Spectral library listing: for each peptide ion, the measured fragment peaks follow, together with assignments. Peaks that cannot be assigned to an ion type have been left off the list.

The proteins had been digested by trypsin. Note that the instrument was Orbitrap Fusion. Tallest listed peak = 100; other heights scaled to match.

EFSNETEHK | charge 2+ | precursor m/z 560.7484
110.071 17 H immonium
120.080 14 F immonium
129.102 31 y1-H2O
130.086 16 y1-NH3
147.112 27 y1
249.123 68 a2
259.107 16 b2-H2O
266.162 10 y2-H2O
277.118 12 b2
284.172 30 y2
346.138 8 b3-H2O
379.179 7 y6++
414.180 13 y7-NH3++
422.693 26 y7++
496.231 12 y8++
514.263 33 y4
551.745 100 precursor-H2O++
625.296 15 y5-H2O
626.274 6 y5-NH3
643.304 25 y5
757.349 22 y6
827.357 16 y7-NH3
844.381 67 y7
Confidence: 0.99

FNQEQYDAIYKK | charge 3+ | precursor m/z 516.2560
130.086 35 y1-NH3
136.075 100 Y immonium
147.113 41 y1
157.133 29 int(AI-CO)
185.128 26 int(AI)
240.097 17 int(QE-H2O)
243.108 20 int(NQ)
245.092 36 b2-NH3
258.108 19 int(QE)
262.119 26 b2
275.208 28 y2
292.166 46 int(YK)
311.701 19 y5++
438.271 72 y3
450.743 16 y7++
505.766 18 y8-H2O++
519.218 16 b4
551.356 36 y4
570.290 35 y9-H2O++
579.299 18 y9++
622.394 69 y5
630.250 16 b5-NH3
634.319 48 y10-H2O++
634.816 71 y10-NH3++
643.325 27 y10++
647.274 21 b5
691.837 31 y11-NH3++
700.348 56 y11++
737.419 69 y6
900.482 47 y7
1028.549 20 y8
1157.574 24 y9
Confidence: 0.99

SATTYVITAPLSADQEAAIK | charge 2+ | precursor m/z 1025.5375
242.113 3 b3-H2O
265.117 4 int(TY)
343.161 8 b4-H2O
364.187 4 int(TYV)
506.225 15 b5-H2O
524.233 8 b5
605.294 16 b6-H2O
623.303 13 b6
659.372 6 y6
718.377 5 b7-H2O
736.387 3 b7
774.392 3 y7
819.424 4 b8-H2O
890.468 15 b9-H2O
932.472 8 y9
946.501 4 y18++
1142.603 100 y11
1213.640 24 y12
1314.686 34 y13
1427.772 25 y14
1526.843 10 y15
Confidence: 0.99

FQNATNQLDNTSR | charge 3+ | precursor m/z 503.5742
175.119 28 y1
276.135 15 b2
363.199 8 y3
390.179 8 b3
461.217 16 b4
477.242 34 y4
544.254 8 b5-H2O
562.260 8 b5
575.243 9 y5-NH3
592.270 100 y5
705.353 44 y6
787.342 11 b7-NH3
804.374 16 b7
Confidence: 0.99

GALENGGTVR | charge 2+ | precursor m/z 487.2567
101.071 9 a2
102.055 4 E immonium
129.066 7 b2
157.134 4 int(AL-CO)
175.119 13 y1
185.128 6 int(AL)
201.123 5 int(TV)
215.139 16 int(LE-CO)
242.150 24 b3
243.134 25 int(LE)
274.187 4 y2
343.198 6 a4
371.193 5 b4
375.235 3 y3
414.223 4 y8-H2O++
414.716 4 y8-NH3++
423.228 8 y8++
432.258 11 y4
489.279 42 y5
586.297 10 y6-NH3
603.322 100 y6
714.355 11 y7-H2O
715.343 13 y7-NH3
732.365 73 y7
845.449 14 y8
Confidence: 0.99